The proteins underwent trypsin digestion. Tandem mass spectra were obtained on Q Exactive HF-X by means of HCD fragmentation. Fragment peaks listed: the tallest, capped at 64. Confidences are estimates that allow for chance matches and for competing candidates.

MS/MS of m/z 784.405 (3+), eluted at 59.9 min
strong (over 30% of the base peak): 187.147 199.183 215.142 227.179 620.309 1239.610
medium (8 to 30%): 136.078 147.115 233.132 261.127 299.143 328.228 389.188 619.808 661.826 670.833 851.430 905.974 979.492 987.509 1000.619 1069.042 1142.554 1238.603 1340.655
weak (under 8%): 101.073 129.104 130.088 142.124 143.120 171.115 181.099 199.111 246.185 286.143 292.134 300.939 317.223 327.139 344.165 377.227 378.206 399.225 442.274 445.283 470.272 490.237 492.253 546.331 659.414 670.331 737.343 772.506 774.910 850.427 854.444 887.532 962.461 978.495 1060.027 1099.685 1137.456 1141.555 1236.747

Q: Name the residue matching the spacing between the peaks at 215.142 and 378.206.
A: The gap comes to 163.064. The residue that fits is tyrosine (Y), residue mass 163.063.

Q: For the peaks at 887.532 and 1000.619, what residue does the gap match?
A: The spacing of 113.087 matches leucine or isoleucine (L/I), whose residue mass is 113.084.

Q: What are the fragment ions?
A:
y1 147.115
y2 246.185
y3 317.223
y4 445.283
y5 546.331
y6 659.414
y7 772.506
y8 887.532
y9 1000.619
y10 1099.685
y11 1236.747
y16^2 905.974
y17^2 987.509
y18^2 1069.042
b2 215.142
b3 378.206
y1-18 129.104
y1-17 130.088
y17-18^2 978.495
y18-18^2 1060.027
a2 187.147
int(AV-28) 143.120
int(AV) 171.115
int(LL-28) 199.183
int(LL) 227.179
int(YY-28) 299.143
int(YY) 327.139
int(LLT) 328.228
Imm-Q 101.073
Imm-Y 136.078

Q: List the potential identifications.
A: TIYYSQDDEHVLDLLTQAVK - fairly high

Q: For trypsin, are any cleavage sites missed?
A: Zero.

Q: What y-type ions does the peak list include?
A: y1, y2, y3, y4, y5, y6, y7, y8, y9, y10, y11, y16, y17 and y18.

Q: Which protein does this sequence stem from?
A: Metalloregulator ArsR/SmtB family transcription factor (MX635_08135, A0AAW8R9L3, Carnobacterium divergens), residues 77 to 96; number of other genes with the same peptide: 1.

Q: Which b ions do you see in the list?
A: b2 and b3.